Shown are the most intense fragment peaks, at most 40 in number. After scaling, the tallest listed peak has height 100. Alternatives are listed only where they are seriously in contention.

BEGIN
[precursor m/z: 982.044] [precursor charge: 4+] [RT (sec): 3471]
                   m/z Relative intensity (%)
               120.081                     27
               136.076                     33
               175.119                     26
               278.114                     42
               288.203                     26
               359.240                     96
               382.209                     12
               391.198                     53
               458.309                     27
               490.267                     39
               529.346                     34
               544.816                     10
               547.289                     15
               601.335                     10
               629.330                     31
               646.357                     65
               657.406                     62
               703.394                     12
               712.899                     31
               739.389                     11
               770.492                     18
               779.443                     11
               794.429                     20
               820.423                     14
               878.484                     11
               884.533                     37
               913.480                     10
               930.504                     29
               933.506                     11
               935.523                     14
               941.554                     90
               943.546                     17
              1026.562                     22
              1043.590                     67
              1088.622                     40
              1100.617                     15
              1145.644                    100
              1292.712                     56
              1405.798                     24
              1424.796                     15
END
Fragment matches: 175.12 -> y1+, 288.20 -> y2+, 359.24 -> y3+, 458.31 -> y4+, 529.35 -> y5+, 657.41 -> y6+, 770.49 -> y7+, 884.53 -> y8+, 941.55 -> y9+, 1088.62 -> y10+, 544.82 -> y10++, 1145.64 -> y11+, 1292.71 -> y12+, 1405.80 -> y13+, 278.11 -> b2+, 391.20 -> b3+, 490.27 -> b4+, 547.29 -> b5+, 646.36 -> b6+, 930.50 -> b9+, 1043.59 -> b10+, 1100.62 -> b11+, 1424.80 -> b14+, 629.33 -> b6-NH3+, 913.48 -> b9-NH3+, 1026.56 -> b10-NH3+, 382.21 -> internal GPQV, 601.34 -> internal PQVYI, 120.08 -> imm(F), 136.08 -> imm(Y)
Suggested sequence: YNIVGVGNLIGPQVYITTNGAVYILFGFGNIQAVALR, probability 99%
PTMs: none | Calculated mass: 3924.1302 Da | Share of listed intensity explained: 88% | From protein: Protein FAM234B (FAM234B, A2RU67) | Measured neutral mass: 3924.147 Da

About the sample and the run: Taxonomy: Homo sapiens. enzyme=trypsin. Fragmentation type: HCD.